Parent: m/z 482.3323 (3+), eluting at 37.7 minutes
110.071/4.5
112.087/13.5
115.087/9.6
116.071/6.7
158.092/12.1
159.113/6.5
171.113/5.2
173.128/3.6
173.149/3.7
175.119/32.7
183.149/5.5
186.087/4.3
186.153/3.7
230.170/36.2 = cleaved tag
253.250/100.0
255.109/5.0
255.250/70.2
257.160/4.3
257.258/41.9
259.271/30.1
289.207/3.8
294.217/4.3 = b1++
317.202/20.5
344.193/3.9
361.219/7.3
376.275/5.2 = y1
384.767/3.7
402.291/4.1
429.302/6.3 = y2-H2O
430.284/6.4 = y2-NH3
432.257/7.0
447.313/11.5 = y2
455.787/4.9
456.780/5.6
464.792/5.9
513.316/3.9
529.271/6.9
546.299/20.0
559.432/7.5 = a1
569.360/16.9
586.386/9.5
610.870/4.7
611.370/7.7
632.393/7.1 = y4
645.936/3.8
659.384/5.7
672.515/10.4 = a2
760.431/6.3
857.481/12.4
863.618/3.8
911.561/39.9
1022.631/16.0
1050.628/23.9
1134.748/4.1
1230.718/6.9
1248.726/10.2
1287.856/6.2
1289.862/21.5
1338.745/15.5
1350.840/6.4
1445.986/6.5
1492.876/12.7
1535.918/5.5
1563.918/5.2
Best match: (+229.16)-K(+229.16)ILGQAK(+229.16)
Confidence: 0.90
Next best: -
PTMs: a TMT 6/10/11-plex tag on the N-terminus, a TMT 6/10/11-plex tag on K1 and a TMT 6/10/11-plex tag on K7
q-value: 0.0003
Taxon: Pisum sativum
Observed mass: 1443.975 Da
Order taken from the database: G4-Q5
Probable co-eluting peptide: (+229.16)-SIRPLDRPTINASVR, 4+, precursor 481.79. Ions: 175.12: y1 | 361.22: y3 | 432.26: y4 | 546.30: y5 | 586.39: b3 | 659.38: y6 | 760.43: y7 | 857.48: y8 | 1338.75: y12 | 1492.88: b11 | 1563.92: b12

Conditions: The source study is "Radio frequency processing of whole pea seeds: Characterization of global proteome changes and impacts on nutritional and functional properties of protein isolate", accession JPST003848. The sample was prepared from Lathyrus oleraceus subsp. oleraceus. Recorded for this sample: material: seed protein isolate. Enzymatic digestion was performed using trypsin. The instrument in this experiment was Q Exactive.